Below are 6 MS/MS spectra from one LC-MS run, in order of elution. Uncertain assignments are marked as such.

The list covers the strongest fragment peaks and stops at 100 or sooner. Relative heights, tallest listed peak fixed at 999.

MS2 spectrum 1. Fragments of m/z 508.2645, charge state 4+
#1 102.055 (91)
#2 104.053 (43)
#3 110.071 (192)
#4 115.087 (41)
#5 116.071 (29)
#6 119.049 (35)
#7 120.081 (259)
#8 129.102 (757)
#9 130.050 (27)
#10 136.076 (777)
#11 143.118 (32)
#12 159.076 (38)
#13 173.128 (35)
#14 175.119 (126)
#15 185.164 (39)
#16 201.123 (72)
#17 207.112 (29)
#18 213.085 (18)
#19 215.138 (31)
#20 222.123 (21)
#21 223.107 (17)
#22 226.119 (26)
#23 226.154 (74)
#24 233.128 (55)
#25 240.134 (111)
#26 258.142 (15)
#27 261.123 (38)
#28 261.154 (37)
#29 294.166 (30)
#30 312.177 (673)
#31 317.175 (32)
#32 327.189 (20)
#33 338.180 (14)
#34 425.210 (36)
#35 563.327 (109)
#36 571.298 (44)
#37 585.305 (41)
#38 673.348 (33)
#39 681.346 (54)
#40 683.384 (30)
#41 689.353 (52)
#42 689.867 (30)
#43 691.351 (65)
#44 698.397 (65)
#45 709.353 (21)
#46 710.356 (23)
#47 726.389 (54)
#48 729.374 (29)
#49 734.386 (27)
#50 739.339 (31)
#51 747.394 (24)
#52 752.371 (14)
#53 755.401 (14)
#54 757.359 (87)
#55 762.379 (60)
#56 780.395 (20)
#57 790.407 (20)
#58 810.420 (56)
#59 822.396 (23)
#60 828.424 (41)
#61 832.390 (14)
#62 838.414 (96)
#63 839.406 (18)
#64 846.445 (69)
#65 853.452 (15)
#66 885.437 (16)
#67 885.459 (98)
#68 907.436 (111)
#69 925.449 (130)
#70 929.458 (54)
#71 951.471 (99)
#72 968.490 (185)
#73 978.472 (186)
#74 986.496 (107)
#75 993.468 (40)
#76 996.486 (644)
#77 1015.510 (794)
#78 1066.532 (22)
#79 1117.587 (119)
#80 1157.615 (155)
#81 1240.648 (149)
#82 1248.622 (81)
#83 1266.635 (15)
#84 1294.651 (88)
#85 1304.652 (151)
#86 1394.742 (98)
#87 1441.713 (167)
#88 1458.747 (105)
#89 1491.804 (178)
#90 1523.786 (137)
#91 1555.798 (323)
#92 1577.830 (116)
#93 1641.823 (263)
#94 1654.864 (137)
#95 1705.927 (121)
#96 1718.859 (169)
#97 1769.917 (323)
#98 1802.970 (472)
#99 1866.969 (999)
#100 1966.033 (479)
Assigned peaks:
104.053 → immonium M
110.071 → immonium H
136.076 → immonium Y
175.119 → y1
233.128 → a2
261.123 → b2
294.166 → y2-H2O
312.177 → y2
327.189 → y5++
338.180 → int. SLH
563.327 → int. PKSLH
698.397 → a6
726.389 → b6
885.459 → y14++
1157.615 → y9
1240.648 → y10-CH4SO
1304.652 → y10
1441.713 → y11
1577.830 → y13-CH4SO
1641.823 → y13
1654.864 → b14-CH4SO
1705.927 → y14-CH4SO
1718.859 → b14
1769.917 → y14
1802.970 → y15-CH4SO
1866.969 → y15
Best match: YPKSLHM(+15.99)YANRLLDHR
Estimated confidence: almost certain
Elemental formula: C90H140N28O24S
Protein's organism: Homo sapiens
Observed mass: 2029.029 Da

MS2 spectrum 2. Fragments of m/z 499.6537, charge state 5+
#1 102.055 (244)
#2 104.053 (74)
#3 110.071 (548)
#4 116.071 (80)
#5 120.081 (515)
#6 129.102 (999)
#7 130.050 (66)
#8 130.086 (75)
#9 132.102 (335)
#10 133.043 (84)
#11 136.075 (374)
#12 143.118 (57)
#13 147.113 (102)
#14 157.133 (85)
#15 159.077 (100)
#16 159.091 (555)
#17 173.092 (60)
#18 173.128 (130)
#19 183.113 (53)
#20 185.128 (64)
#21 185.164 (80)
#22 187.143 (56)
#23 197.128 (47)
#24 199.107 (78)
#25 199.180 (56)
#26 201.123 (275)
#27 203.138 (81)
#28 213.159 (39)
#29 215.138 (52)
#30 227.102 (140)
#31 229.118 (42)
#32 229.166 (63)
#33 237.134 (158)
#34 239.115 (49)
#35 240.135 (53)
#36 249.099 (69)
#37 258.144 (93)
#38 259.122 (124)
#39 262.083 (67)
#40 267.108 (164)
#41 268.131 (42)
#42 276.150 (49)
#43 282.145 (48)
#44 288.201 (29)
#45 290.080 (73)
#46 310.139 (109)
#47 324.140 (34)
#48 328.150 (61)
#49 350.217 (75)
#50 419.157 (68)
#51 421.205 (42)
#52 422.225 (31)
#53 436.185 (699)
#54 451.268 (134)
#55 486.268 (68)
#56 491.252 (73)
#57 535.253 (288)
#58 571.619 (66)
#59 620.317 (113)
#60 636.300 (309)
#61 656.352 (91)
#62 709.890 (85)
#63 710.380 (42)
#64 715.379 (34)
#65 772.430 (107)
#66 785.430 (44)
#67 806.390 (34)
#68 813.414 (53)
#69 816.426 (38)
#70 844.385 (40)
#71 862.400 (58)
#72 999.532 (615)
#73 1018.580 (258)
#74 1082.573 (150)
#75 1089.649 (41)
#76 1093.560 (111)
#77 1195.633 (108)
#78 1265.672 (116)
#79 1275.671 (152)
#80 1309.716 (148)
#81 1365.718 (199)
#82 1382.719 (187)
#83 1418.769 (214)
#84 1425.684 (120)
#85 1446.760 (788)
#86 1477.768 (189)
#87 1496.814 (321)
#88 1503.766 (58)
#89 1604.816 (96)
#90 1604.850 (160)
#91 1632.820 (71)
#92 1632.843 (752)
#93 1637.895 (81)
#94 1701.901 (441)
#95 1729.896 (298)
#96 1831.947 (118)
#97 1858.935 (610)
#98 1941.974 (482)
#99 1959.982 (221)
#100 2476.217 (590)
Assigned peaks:
102.055 → immonium E
104.053 → immonium M
110.071 → immonium H
129.102 → y1-H2O
130.086 → y1-NH3
133.043 → immonium C(cam)
147.113 → y1
159.091 → immonium W
173.128 → int. TV-CO
183.113 → int. TV-H2O
199.107 → int. PE-CO
201.123 → int. TV
227.102 → int. PE
237.134 → b5+++
239.115 → a2
249.099 → b2-H2O
258.144 → y2-H2O
259.122 → y4-H2O++
262.083 → int. C(+57.02)E-CO
267.108 → b2
268.131 → y4++
290.080 → int. C(+57.02)E
310.139 → y5-NH3++
328.150 → int. PET
419.157 → y3-NH3
436.185 → y3
535.253 → y4
620.317 → b14+++
636.300 → y5
715.379 → b11-NH3++
844.385 → y7-H2O
862.400 → y7
1018.580 → b8-CH4SO
1082.573 → b8
1309.716 → b10
1418.769 → a11
1446.760 → b11
1604.850 → a12
1632.843 → b12
1701.901 → a13
1729.896 → b13
1858.935 → b14
1941.974 → b15-H2O
1959.982 → b15
Best match: HEWKKLIM(+15.99)VQHWPETVC(+57.02)EK
Estimated confidence: highly likely
Elemental formula: C113H172N30O30S2
Protein's organism: Homo sapiens
Observed mass: 2493.232 Da

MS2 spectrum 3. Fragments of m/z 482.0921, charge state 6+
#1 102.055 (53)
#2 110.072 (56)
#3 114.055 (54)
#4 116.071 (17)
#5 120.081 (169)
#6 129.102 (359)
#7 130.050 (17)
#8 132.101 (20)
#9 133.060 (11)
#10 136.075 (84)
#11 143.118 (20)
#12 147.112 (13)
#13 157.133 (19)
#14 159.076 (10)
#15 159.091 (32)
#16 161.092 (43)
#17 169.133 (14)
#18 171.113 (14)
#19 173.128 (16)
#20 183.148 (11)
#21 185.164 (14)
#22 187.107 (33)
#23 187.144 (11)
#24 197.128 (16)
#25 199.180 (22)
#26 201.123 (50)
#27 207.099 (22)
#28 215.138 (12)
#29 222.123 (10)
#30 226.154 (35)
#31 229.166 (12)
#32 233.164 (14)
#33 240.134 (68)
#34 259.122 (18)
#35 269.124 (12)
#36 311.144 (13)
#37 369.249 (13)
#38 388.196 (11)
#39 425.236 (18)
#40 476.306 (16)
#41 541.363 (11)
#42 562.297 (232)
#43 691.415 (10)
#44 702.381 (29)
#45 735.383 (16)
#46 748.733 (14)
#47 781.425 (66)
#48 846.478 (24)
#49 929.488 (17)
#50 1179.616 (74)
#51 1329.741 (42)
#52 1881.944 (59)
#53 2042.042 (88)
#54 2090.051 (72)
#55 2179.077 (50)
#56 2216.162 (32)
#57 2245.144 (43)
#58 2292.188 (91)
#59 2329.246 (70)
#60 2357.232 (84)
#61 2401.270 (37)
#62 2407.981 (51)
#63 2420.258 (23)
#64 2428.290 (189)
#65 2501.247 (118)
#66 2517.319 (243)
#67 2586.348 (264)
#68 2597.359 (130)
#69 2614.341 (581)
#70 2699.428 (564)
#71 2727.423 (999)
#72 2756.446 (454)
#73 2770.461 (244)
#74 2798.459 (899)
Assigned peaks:
102.055 → immonium E
110.072 → immonium H
114.055 → b1
120.081 → immonium F
136.075 → immonium Y
159.091 → immonium W
161.092 → y2
226.154 → int. KP
369.249 → y4-H2O
691.415 → b6-H2O
846.478 → b7
2042.042 → y17
2179.077 → y18
2292.188 → y19
2420.258 → y20
2501.247 → b20
2517.319 → y21
2586.348 → a21
2597.359 → b21-NH3
2614.341 → b21
2699.428 → a22
2727.423 → b22
2756.446 → y23-H2O
2770.461 → a23
2798.459 → b23
Best match: (+42.01)-AEKPKLHYFNARGRMESTRWLLAA
Estimated confidence: highly likely
Elemental formula: C130H203N39O34S
Protein's organism: Homo sapiens
Observed mass: 2886.509 Da

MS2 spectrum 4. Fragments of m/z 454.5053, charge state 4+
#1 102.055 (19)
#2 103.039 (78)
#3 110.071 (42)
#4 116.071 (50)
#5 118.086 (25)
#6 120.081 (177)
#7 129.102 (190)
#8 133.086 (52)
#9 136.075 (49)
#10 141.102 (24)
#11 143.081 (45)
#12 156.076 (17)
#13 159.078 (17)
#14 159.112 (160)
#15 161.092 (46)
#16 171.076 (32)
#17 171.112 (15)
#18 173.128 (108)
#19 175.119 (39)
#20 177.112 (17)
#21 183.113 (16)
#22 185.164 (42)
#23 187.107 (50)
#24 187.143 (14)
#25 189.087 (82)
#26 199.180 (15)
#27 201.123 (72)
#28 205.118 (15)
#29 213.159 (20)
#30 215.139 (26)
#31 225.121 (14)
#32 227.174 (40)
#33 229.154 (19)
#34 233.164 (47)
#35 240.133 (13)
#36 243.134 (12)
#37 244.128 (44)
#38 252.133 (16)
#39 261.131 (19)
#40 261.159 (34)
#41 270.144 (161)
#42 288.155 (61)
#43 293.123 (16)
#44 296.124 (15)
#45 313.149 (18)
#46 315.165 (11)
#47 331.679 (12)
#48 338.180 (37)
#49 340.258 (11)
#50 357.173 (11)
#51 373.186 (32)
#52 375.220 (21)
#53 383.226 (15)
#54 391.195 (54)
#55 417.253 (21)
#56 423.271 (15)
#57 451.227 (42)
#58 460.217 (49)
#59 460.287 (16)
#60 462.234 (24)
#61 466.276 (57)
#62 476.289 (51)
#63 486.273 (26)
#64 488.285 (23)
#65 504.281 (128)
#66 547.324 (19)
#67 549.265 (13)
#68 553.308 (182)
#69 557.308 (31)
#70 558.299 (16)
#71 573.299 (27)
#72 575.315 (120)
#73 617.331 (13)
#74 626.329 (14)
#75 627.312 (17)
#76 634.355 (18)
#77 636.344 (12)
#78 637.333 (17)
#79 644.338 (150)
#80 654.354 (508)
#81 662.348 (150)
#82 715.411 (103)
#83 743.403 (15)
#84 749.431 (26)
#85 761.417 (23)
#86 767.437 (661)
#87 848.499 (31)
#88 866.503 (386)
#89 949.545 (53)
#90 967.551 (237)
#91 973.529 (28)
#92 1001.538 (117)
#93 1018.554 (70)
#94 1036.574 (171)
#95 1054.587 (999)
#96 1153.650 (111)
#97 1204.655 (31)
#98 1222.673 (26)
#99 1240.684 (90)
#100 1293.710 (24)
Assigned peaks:
120.081 → immonium F
136.075 → immonium Y
159.078 → int. AS
159.112 → int. SV-CO
161.092 → int. ST-CO
171.076 → int. ST-H2O
173.128 → int. TV-CO
175.119 → y1
183.113 → int. TV-H2O
185.164 → int. VL-CO
187.107 → int. SV
187.143 → int. LT-CO
189.087 → int. ST
201.123 → int. TV
213.159 → int. VL
215.139 → int. LT
233.164 → int. FL-CO
244.128 → b2
261.159 → int. FL
270.144 → int. VST-H2O
288.155 → int. VST
331.679 → b6++
338.180 → y2
373.186 → b3-H2O
375.220 → y6-H2O++
391.195 → b3
460.287 → int. KFLA
466.276 → y3
486.273 → b4-H2O
504.281 → b4
547.324 → a5
553.308 → y4
557.308 → b5-H2O
575.315 → b5
634.355 → a6
636.344 → y5-H2O
637.333 → y5-NH3
644.338 → b6-H2O
654.354 → y5
662.348 → b6
743.403 → b7-H2O
749.431 → y6-H2O
761.417 → b7
767.437 → y6
848.499 → y7-H2O
866.503 → y7
949.545 → y8-H2O
967.551 → y8
1036.574 → y9-H2O
1054.587 → y9
1153.650 → y10
1222.673 → y11-H2O
1240.684 → y11
1293.710 → y12-H2O
Best match: DKFLASVSTVLTSKYR
Estimated confidence: almost certain
Elemental formula: C82H135N21O25
Protein's organism: Homo sapiens
Observed mass: 1813.992 Da

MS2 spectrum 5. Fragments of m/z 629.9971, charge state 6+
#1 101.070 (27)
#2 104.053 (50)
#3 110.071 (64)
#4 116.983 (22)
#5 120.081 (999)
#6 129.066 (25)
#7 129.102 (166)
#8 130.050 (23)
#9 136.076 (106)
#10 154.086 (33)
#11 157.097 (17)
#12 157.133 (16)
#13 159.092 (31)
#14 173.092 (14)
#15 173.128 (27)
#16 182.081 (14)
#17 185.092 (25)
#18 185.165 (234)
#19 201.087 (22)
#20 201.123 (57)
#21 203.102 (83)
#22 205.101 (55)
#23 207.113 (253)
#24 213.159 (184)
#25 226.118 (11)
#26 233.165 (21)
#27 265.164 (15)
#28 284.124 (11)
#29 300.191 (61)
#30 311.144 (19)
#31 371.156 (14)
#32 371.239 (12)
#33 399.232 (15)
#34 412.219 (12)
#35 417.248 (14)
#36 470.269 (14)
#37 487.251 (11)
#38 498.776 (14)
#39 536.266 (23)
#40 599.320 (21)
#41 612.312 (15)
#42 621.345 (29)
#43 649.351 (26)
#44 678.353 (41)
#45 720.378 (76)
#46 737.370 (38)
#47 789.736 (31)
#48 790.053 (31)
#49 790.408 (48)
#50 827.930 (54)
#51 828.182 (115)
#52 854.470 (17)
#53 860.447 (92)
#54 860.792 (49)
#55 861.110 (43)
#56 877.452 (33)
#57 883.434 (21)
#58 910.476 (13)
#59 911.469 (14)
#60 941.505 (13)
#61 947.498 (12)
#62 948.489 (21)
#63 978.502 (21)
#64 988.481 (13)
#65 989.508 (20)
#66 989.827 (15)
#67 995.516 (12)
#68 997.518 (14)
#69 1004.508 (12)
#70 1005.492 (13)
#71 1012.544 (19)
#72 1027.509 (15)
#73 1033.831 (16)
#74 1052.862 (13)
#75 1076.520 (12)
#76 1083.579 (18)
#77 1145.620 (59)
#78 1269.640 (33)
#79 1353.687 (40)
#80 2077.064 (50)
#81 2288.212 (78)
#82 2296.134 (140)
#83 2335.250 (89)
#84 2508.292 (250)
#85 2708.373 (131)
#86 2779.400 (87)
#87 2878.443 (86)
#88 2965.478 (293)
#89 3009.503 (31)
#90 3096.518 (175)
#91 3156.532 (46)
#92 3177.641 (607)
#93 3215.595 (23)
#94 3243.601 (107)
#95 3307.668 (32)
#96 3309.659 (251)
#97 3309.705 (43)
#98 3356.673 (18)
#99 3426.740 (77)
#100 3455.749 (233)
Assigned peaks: -
Best match: no confident match
Observed mass: 3773.939 Da

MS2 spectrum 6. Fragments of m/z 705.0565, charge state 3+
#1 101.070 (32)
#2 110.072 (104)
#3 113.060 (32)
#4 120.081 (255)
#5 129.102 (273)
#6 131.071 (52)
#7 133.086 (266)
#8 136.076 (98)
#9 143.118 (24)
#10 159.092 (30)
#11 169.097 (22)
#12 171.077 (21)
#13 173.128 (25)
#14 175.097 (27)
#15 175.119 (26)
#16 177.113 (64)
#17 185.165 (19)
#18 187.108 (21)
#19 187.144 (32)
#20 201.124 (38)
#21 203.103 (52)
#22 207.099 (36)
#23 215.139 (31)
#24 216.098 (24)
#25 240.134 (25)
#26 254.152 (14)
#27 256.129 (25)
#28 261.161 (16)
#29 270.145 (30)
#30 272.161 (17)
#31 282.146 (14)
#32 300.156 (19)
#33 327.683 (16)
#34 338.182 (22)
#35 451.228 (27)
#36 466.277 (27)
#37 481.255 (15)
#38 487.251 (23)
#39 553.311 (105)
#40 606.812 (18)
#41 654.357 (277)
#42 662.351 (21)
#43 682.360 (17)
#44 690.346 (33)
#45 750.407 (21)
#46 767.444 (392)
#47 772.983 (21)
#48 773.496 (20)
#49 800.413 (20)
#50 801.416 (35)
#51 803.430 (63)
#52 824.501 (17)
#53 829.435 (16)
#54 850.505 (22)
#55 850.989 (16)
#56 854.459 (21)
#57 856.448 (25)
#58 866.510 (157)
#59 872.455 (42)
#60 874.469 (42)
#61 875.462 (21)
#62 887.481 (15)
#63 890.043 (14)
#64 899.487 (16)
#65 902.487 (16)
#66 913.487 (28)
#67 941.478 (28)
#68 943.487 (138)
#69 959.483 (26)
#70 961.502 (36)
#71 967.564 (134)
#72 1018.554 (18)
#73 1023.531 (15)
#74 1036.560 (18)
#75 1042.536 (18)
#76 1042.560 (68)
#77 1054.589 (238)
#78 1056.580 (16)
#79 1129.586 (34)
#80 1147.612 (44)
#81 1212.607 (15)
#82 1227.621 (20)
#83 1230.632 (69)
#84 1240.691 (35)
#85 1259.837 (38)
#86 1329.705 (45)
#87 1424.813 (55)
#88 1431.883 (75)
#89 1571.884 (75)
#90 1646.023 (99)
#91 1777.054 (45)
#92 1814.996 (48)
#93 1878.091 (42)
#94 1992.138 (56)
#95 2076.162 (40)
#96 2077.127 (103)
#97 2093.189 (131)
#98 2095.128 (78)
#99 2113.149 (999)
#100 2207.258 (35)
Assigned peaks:
120.081 → immonium F
136.076 → immonium Y
175.119 → y1
254.152 → b3-H2O
272.161 → b3
327.683 → y5++
338.182 → y2
466.277 → y3
553.311 → y4
654.357 → y5
662.351 → b6
767.444 → y6
866.510 → y7
943.487 → b9-NH3
967.564 → y8
1042.560 → b10-NH3
1054.589 → y9
1129.586 → b11-NH3
1230.632 → b12-NH3
1329.705 → b13-NH3
Best match: ASLDKFLANVSTVLTSKYR
Estimated confidence: highly likely
Elemental formula: C95H157N25O29
Protein's organism: Bos taurus
Observed mass: 2112.148 Da

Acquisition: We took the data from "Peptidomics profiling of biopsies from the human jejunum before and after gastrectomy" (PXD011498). Material from Homo sapiens was analysed. The study asks whether the peptide hormone content of the human jejunum changes after total gastrectomy, which could explain the raised plasma GLP-1 and PYY seen after surgery. Jejunal biopsies taken at surgery were compared with endoscopic biopsies from the same site after surgery, using intact-peptide LC-MS/MS. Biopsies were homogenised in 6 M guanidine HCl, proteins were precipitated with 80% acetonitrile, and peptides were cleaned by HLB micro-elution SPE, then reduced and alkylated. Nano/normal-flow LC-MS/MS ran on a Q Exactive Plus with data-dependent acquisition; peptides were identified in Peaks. The sample: material: jejunum biopsy tissue; extract: peptides, guanidine HCl homogenate, acetonitrile precipitation, HLB solid phase extraction, reduced and alkylated. Digestion: none; peptides measured without protease treatment.